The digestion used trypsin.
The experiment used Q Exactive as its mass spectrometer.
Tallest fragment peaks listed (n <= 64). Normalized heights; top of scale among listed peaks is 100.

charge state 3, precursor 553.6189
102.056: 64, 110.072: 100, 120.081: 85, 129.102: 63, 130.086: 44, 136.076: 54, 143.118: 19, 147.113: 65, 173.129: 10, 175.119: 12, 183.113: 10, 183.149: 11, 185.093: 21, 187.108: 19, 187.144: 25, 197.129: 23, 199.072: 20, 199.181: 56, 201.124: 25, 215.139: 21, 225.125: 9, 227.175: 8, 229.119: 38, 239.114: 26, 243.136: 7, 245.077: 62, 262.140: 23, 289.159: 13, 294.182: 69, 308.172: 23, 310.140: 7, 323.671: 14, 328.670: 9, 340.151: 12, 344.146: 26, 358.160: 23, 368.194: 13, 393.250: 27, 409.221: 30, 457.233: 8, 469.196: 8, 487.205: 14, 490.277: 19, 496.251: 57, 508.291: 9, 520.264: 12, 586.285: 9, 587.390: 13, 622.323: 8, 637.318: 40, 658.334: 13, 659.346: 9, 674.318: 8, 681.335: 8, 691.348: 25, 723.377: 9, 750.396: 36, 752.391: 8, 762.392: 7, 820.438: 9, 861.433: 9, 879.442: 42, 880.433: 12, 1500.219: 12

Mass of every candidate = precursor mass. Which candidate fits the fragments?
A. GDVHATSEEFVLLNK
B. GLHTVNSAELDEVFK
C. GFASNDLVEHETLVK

Select B (GLHTVNSAELDEVFK). Matches among the b and y ions: 1 for A, 11 for B and 1 for C.

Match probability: 99%
Ion assignments:
y1: 147.11
y2: 294.18
y3: 393.25
y3++: 197.13
y5: 637.32
y6: 750.40
y7: 879.44
b3: 308.17
b4: 409.22
b5: 508.29
b6: 622.32
y1-H2O: 129.10
y1-NH3: 130.09
y7-H2O: 861.43
b5-H2O: 490.28
b7-H2O: 691.35
b8-H2O: 762.39
a2: 143.12
internal TV-CO: 173.13
internal TV-H2O: 183.11
internal TV: 201.12
internal EL-CO: 215.14
internal EL-H2O: 225.13
internal LD: 229.12
internal HT: 239.11
internal EL: 243.14
internal DE: 245.08
internal ELD-H2O: 340.15
internal DEV: 344.15
internal ELD: 358.16
internal LDEV: 457.23
internal ELDE: 487.21
imm(E): 102.06
imm(H): 110.07
imm(F): 120.08